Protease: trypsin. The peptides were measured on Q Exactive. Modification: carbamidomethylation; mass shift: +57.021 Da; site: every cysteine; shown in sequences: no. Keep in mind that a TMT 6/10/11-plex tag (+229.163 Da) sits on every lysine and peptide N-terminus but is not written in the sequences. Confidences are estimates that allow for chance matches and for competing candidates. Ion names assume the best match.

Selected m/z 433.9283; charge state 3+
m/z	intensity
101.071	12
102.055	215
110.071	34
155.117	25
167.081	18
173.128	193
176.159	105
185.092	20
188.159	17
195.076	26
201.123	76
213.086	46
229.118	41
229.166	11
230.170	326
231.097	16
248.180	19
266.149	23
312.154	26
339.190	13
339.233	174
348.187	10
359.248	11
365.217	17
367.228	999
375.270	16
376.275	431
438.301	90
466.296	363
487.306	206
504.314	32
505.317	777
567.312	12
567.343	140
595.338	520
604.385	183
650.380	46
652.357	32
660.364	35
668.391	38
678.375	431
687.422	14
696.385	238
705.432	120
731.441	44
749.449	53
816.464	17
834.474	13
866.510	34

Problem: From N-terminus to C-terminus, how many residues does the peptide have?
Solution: Peptide length = 7 residues.

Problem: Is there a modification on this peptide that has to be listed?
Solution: No, there is none to report.

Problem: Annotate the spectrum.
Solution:
102.06 imm E
110.07 imm H
173.13 int TV-CO
201.12 int TV
213.09 int ET-H2O
229.12 int VE
230.17 tag ion
231.10 int ET
339.23 a(1)
359.25 y(1)-NH3
367.23 b(1)
376.28 y(1)
438.30 a(2)
466.30 b(2)
487.31 y(2)-H2O
505.32 y(2)
567.34 a(3)
595.34 b(3)
604.39 y(3)
650.38 precursor++
668.39 a(4)
678.38 b(4)-H2O
687.42 y(4)-H2O
696.39 b(4)
705.43 y(4)
816.46 y(5)-H2O
834.47 y(5)

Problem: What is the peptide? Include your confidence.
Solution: HVETVEK, 0.99